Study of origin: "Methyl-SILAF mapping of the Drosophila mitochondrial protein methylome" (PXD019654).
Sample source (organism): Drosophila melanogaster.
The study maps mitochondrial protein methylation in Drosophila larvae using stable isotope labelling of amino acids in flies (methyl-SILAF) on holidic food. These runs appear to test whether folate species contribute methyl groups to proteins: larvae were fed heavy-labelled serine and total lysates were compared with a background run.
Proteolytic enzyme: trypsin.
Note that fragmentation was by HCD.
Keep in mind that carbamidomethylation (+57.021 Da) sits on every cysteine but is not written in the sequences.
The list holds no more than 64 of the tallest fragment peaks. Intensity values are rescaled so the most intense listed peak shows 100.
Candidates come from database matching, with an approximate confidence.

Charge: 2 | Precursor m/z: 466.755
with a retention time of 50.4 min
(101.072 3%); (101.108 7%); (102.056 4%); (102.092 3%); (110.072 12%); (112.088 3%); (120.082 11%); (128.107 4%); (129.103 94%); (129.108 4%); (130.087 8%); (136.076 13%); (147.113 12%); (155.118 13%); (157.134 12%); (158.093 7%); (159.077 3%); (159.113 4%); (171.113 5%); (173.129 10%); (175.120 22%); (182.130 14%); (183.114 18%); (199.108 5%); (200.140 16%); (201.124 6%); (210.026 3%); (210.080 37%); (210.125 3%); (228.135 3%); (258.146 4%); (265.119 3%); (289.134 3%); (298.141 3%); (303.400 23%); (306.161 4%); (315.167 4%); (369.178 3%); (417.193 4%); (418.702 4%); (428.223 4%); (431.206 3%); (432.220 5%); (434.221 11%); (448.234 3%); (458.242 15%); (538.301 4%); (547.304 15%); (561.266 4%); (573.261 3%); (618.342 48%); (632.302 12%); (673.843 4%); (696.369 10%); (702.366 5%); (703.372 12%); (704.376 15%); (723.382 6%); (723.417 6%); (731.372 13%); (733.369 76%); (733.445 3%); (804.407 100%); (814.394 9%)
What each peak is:
175.120,y1 +R
306.161,y2 +M
434.221,y3 +Q
547.304,y4 +L
618.342,y5 +A
733.369,y6 +D
804.407,y7 +A
200.140,b2 +KA
315.167,b3 +D
158.093,y1-NH3
289.134,y2-NH3
417.193,y3-NH3
182.130,b2-H2O
183.114,b2-NH3
298.141,b3-NH3
369.178,b4-NH3
101.108,a1
458.242,p-NH3^2
101.072,Imm-Q
112.088,Imm-R-NH3
Peptide: KADALQMR
P(correct): 0.99
Formula: C38H69N13O12S
Monoisotopic mass: 931.4909 Da
Explained intensity: 47%
Cleavages seen: 7 of 7
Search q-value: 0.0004
Observed mass: 931.495 Da
Stretches of unproven order: none